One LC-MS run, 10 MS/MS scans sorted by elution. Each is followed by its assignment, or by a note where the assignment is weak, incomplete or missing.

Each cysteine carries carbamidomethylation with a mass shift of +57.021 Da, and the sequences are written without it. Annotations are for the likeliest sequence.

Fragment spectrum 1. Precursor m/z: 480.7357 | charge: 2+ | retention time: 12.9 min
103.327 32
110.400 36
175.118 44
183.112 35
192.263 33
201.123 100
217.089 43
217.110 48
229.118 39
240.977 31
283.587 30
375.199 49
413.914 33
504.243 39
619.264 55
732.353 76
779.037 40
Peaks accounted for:
175.12,y1
201.12,a2
229.12,b2
375.20,y3
504.24,y4
619.26,y5
732.35,y6
First choice: EVLDEAER
Confidence: near certain, 99%
Mass error: +0.9 ppm; Explained intensity: 53%; Taxon: Anncaliia algerae; Measured neutral mass: 959.457 Da

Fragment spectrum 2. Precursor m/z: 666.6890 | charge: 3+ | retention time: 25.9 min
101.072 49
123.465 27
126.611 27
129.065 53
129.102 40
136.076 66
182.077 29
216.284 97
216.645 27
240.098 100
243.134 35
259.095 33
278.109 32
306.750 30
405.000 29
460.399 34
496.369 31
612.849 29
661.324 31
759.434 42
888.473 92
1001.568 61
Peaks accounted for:
101.07,a1
129.10,y1-H2O
240.10,b2-NH3
612.85,y10-H2O++
759.43,y6
888.47,y7
1001.57,y8
First choice: QQEELQQLIEIENQKK
Confidence: toss-up, 60%
Measured neutral mass: 1997.045 Da

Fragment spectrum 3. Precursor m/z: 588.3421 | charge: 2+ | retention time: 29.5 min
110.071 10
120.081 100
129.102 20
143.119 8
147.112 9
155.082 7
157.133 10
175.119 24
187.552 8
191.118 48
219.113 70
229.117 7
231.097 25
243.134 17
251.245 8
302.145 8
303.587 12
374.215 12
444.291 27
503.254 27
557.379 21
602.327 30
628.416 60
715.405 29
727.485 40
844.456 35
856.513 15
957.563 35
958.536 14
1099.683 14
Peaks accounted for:
120.08,imm(F)
175.12,y1
191.12,a2
219.11,b2
229.12,internal EV
231.10,internal TE
302.15,b3-H2O
444.29,y4
557.38,y5
628.42,y6
727.49,y7
856.51,y8
957.56,y9
First choice: FATEVAIGVLR
Confidence: near certain, 99%
Mass error: -1.2 ppm; Explained intensity: 64%; Taxon: Anncaliia algerae; Measured neutral mass: 1174.670 Da
Looks chimeric with: FAIELVEQAR [z=2] - y3 374.22, y4 503.25, y5 602.33, y6 715.41, y7 844.46

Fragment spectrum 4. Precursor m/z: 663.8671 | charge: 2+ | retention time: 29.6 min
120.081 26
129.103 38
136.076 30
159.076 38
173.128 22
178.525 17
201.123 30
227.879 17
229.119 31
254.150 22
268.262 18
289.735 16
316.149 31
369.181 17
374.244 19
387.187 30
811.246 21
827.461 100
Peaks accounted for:
129.10,y1-H2O
159.08,b2
201.12,y2-NH3
229.12,internal LD
254.15,b3-H2O
316.15,internal SLD
369.18,b4-H2O
374.24,y4
387.19,b4
827.46,y8
First choice: ASLDLPDQLGVAK
Confidence: very likely, 90%
Mass error: +0.4 ppm; Explained intensity: 68%; Taxon: Anncaliia algerae; Measured neutral mass: 1325.720 Da

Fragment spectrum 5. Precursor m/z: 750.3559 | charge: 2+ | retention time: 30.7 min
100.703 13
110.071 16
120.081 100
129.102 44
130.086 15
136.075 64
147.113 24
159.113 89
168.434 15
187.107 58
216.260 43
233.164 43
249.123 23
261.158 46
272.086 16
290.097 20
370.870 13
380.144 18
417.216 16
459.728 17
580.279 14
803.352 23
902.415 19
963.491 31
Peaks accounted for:
120.08,imm(F)
129.10,y1-H2O
130.09,y1-NH3
136.08,imm(Y)
147.11,y1
159.11,a2
187.11,b2
249.12,internal FT
261.16,y2
380.14,internal SEY
417.22,b4-H2O
580.28,b5-H2O
803.35,y6
902.42,y7
First choice: SVFTYVSEYYNK
Confidence: very likely, 90%
Mass error: -0.5 ppm; Explained intensity: 71%; Taxon: Anncaliia algerae; Measured neutral mass: 1498.697 Da

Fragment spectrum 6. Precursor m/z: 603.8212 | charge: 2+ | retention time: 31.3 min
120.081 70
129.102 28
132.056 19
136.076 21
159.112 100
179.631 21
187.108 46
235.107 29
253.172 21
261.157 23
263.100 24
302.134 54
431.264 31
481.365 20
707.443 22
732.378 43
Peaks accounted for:
120.08,imm(F)
129.10,y1-H2O
159.11,a2
187.11,b2
261.16,y2
302.13,b3
431.26,y4
First choice: SVDVFLDGINK
Confidence: very likely, 90%
Mass error: -1.1 ppm; Explained intensity: 62%; Measured neutral mass: 1205.628 Da

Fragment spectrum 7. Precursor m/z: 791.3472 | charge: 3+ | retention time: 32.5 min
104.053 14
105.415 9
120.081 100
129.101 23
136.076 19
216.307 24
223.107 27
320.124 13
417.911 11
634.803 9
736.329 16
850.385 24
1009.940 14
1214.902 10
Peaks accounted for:
104.05,imm(M)
120.08,imm(F)
223.11,y2
320.12,internal DFG
736.33,b14++
850.39,b16++
1009.94,b19++
First choice: KEATKPAAAEEDDDIDFGDMFG
Confidence: toss-up, 60%
Measured neutral mass: 2371.020 Da

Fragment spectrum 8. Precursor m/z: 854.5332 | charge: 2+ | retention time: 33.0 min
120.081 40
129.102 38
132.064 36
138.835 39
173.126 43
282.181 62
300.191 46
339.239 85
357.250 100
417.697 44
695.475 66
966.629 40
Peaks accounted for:
129.10,y1-H2O
282.18,b3-H2O
300.19,b3
339.24,y3-H2O
357.25,y3
695.48,y6
966.63,y9
First choice: LVSLLDTAVTPLKPIK
Confidence: very likely, 90%
Mass error: -1.6 ppm; Explained intensity: 68%; Taxon: Anncaliia algerae; Measured neutral mass: 1707.052 Da

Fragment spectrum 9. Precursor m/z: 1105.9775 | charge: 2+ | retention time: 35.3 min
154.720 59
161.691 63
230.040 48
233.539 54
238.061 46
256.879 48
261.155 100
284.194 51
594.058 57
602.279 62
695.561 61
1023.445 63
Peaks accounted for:
261.16,y2
284.19,b3
602.28,y5-NH3
1023.45,y8
First choice: LGLADCEQDWCMLQTENK
Confidence: toss-up, 60%
Measured neutral mass: 2209.940 Da

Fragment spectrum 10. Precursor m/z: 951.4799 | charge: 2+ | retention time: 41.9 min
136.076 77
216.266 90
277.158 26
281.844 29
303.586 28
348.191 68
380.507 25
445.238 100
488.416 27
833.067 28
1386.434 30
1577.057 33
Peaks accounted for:
136.08,imm(Y)
348.19,b3
445.24,y4
First choice: ALYIFDIDETLYPSNK
Confidence: toss-up, 60%
Measured neutral mass: 1900.945 Da

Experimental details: Sample from Anncaliia algerae. Peptides were generated by digestion with trypsin. Run on Q Exactive HF, fragmented with HCD.